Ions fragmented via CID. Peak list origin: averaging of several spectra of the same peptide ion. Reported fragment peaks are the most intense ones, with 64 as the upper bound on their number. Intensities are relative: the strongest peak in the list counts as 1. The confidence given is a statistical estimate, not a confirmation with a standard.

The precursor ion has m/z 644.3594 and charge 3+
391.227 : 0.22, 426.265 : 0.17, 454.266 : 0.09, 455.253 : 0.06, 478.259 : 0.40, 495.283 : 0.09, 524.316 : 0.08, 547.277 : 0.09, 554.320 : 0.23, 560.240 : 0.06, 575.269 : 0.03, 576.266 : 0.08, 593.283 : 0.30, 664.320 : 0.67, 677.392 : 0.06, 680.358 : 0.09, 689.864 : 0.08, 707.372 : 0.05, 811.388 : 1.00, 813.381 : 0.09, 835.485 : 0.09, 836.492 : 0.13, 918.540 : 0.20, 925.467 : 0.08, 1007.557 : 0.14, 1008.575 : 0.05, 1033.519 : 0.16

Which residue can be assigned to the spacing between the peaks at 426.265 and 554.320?
For a gap of 128.055, the match is glutamine (Q), with residue mass 128.059.

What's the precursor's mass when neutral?
Subtract 1.00728 from the m/z and multiply the result by 3: 1930.056 Da.

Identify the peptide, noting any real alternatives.
AGLALQPIATAIFAN(+0.98)SPFK, probability 99%

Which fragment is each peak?
811.388 = y7; 664.320 = y6; 478.259 = y4; 593.283 = y5; 554.320 = b6; 391.227 = y3; 426.265 = b5; 680.358 = y13-H2O++; 835.485 = b9; 454.266 = PIATA internal; 575.269 = y5-H2O

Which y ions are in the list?
y3, y4, y5, y6 and y7.

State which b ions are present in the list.
b5, b6 and b9.

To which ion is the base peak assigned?
m/z 811.388 = y7; the last 7 residues (FANSPFK), charge 1+.

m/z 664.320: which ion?
m/z 664.320 is due to y6, that is, the last 6 residues (ANSPFK), charge 1+.